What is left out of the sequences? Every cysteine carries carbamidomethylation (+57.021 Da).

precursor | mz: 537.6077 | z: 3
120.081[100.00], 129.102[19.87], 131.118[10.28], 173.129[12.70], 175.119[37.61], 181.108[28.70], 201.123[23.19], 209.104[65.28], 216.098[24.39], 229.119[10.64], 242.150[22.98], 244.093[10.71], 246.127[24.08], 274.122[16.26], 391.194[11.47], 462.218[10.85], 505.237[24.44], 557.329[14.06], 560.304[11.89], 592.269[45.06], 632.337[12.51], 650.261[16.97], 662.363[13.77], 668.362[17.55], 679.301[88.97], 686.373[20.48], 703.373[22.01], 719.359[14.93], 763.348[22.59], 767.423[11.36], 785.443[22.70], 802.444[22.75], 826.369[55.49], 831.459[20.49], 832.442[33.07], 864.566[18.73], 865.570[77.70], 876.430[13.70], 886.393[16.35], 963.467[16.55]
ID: VEKDLTVFSSNSER - 99%
Elemental formula: C68H111N19O26 | Calculated mass: 1609.7948 Da | Error: +4.0 ppm | Cleavages seen: 8 of 13 | Order not shown by the fragments: V1-E2, K3-T6, S12-E13
Explained peaks: 175.119 (y1); 391.194 (y3); 505.237 (y4); 592.269 (y5); 679.301 (y6); 826.369 (y7); 229.119 (b2); 686.373 (b6); 785.443 (b7); 668.362 (b6-H2O); 767.423 (b7-H2O); 201.123 (a2); 120.081 (immonium F)

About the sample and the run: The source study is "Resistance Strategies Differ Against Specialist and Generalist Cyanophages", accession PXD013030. Recorded for this sample: organism: Synechococcus; treatment: cyanophage infection. Digestion: trypsin. Mass spectrometer Q Exactive, fragmentation HCD.